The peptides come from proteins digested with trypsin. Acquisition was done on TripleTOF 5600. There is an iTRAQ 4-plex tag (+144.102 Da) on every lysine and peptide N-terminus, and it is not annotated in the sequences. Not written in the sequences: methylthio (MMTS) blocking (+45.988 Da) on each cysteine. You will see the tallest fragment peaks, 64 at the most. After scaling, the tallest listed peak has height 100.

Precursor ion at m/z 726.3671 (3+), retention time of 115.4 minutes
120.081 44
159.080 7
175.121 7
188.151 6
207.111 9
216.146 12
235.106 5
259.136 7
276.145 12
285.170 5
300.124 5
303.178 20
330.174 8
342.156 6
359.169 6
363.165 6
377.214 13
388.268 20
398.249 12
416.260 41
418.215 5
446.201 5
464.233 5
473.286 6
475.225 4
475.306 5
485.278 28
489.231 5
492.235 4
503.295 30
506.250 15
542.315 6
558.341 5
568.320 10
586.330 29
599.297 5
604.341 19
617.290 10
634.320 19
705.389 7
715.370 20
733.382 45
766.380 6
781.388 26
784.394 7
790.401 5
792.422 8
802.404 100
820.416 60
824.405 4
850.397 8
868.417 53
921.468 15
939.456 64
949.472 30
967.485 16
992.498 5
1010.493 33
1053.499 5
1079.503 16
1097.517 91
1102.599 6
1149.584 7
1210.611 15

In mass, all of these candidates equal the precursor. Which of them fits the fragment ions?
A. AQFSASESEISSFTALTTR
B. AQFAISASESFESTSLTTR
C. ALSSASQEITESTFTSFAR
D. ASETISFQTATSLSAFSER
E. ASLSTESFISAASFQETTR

Final answer: E, ASLSTESFISAASFQETTR. A count of matched b and y ions gives 3 for A, 3 for B, 4 for C, 5 for D and 18 for E.

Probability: 99%
Ion assignments:
175.121	y1
377.214	y3
506.250	y4
634.320	y5
781.388	y6
868.417	y7
939.456	y8
1010.493	y9
1097.517	y10
1210.611	y11
216.146	b1
303.178	b2
416.260	b3
503.295	b4
604.341	b5
733.382	b6
820.416	b7
967.485	b8
259.136	y2-NH3
489.231	y4-NH3
617.290	y5-NH3
850.397	y7-H2O
1079.503	y10-H2O
285.170	b2-H2O
398.249	b3-H2O
485.278	b4-H2O
586.330	b5-H2O
715.370	b6-H2O
802.404	b7-H2O
949.472	b8-H2O
1149.584	b10-H2O
188.151	a1
388.268	a3
705.389	a6
792.422	a7
207.111	int. SF-CO
235.106	int. SF
363.165	int. SFQ
120.081	imm F